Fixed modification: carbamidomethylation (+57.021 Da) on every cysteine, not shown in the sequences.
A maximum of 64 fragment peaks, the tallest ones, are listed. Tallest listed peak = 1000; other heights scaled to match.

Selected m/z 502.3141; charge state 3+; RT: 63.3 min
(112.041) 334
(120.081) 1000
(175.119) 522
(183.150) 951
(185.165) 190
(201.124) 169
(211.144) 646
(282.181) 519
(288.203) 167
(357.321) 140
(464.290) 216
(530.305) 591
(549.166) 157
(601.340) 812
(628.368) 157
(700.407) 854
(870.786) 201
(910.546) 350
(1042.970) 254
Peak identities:
ion	m/z
y1	175.119
LP-CO internal	183.150
b2	201.124
LP internal	211.144
PLA internal	282.181
y2	288.203
y5	530.305
y6	601.340
y7	700.407
y9	910.546
Best candidate: LSLPLAPIVAANGIR
Conf.: near certain, 99%
PTMs: none
Molecular formula: C69H121N19O18
From protein: thymidine phosphorylase (pdp, S6A0K3)
Location: 96-110
Observed mass: 1503.920 Da
Residues the ladder does not order: L1-S2, L3-A6, P7-I8, A11-G13

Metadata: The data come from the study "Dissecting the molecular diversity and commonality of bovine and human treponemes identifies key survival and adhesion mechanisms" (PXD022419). Peptides were generated by digestion with trypsin. Mass spectrometer: Q Exactive.